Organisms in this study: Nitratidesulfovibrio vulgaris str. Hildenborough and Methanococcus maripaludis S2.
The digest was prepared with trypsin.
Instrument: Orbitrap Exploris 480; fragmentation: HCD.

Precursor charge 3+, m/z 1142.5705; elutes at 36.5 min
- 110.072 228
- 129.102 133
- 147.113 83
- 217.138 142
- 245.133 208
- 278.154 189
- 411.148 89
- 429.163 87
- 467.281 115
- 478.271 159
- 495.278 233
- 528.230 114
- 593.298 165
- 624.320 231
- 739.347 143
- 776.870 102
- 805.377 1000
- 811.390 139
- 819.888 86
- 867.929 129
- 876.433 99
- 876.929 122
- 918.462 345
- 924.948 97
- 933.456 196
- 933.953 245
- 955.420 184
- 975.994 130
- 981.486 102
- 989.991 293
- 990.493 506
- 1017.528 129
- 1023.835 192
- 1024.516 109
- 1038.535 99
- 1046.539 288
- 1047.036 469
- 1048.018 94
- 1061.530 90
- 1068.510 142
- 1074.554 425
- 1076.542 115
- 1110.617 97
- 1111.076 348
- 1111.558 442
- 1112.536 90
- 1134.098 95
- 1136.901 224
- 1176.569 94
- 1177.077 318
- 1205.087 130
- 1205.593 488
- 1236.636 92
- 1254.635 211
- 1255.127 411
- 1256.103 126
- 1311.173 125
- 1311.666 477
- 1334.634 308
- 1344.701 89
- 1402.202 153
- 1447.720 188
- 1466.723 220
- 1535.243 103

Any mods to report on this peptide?
The answer is no.

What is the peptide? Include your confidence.
#1 IMIHEDTDISKMHSLNLIEMGVIPDDTVMK - 0.99

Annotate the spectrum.
147.113 y1, 278.154 y2, 478.271 y4, 593.298 y5, 805.377 y7, 918.462 y8, 1017.528 y9, 1074.554 y10, 1205.593 y11, 1334.634 y12, 1447.720 y13, 245.133 b2, 495.278 b4, 624.320 b5, 739.347 b6, 955.420 b8, 1068.510 b9, 819.888 b14(2+), 876.433 b15(2+), 933.456 b16(2+), 989.991 b17(2+), 1046.539 b18(2+), 1176.569 b20(2+), 1205.087 b21(2+), 1254.635 b22(2+), 1311.173 b23(2+), 129.102 y1-18, 981.486 b17-17(2+), 217.138 a2, 467.281 a4, 1136.901 parent-17(3+), 429.163 int. PDDT, 528.230 int. PDDTV, 110.072 imm(H), 876.929 b15(2+) 13C, 933.953 b16(2+) 13C, 990.493 b17(2+) 13C, 1047.036 b18(2+) 13C, 1255.127 b22(2+) 13C